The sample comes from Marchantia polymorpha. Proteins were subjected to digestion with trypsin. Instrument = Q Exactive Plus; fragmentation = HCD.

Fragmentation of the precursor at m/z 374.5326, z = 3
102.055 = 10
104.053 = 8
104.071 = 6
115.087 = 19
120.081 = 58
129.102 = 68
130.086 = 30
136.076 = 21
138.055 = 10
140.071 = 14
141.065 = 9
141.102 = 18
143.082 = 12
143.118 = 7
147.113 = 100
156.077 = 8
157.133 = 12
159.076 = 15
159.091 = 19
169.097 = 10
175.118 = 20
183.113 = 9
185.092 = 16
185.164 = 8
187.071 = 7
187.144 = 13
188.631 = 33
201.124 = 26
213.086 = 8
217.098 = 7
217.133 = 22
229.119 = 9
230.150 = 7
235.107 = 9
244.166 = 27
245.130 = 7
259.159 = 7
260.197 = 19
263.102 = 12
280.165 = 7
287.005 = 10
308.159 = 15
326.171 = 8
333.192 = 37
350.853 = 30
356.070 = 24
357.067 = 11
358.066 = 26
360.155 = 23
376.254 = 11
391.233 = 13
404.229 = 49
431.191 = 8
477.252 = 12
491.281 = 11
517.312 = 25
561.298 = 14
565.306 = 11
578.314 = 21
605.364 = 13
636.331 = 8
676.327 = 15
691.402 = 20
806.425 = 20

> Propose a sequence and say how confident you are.
APFDLSDTKK (99%)

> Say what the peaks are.
imm F (120.081) | y1-H2O+ (129.102) | y1-NH3+ (130.086) | a2+ (141.102) | y1+ (147.113) | b2+ (169.097) | y3++ (188.631) | y9+++ (350.853) | int. PFD (360.155) | y3+ (376.254) | b4+ (431.191) | y8++ (477.252) | y4+ (491.281) | prec++ (561.298) | y5+ (578.314) | y6+ (691.402) | y7+ (806.425)